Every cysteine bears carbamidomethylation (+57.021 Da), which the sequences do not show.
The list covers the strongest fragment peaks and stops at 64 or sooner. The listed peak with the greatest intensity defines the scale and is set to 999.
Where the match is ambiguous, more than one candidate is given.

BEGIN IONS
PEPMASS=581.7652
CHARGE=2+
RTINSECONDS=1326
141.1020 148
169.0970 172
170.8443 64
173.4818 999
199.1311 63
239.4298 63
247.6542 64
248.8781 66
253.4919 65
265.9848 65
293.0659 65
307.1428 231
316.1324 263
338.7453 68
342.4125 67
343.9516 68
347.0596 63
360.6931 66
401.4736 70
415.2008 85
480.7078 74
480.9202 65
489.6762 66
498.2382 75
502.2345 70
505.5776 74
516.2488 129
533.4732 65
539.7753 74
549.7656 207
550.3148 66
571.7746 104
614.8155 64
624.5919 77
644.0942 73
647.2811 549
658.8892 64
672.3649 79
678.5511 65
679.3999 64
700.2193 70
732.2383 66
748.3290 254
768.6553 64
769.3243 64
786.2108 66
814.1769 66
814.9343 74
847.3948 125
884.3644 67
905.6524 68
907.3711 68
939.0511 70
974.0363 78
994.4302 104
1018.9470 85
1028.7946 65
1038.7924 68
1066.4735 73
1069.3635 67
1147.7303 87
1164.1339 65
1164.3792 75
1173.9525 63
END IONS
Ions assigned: 307.1428 y_2 +CK | 647.2811 y_6 | 748.3290 y_7 +T | 847.3948 y_8 +V | 994.4302 y_9 +M(ox) | 169.0970 b_2 +PA | 316.1324 b_3 +M(ox) | 415.2008 b_4 +V | 516.2488 b_5 +T | 498.2382 b_5-H2O | 141.1020 a_2 | 549.7656 precursor-CH4SO^2
Hits: {"PAM(ox)VTPGADCK": "confident, 99%"}
PTMs: oxidation on M3
Species: Chlamydomonas reinhardtii
Order not shown by the fragments: P1-A2, P6-D9, C10-K11

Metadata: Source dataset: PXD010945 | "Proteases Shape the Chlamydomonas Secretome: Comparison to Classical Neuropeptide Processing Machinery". organism=Chlamydomonas reinhardtii. Sample details: material: soluble secretome of mating gametes; extract: SDS-PAGE gel slice, tryptic digest. Protein cleavage by trypsin. Acquisition details: instrument Orbitrap Fusion, fragmentation HCD.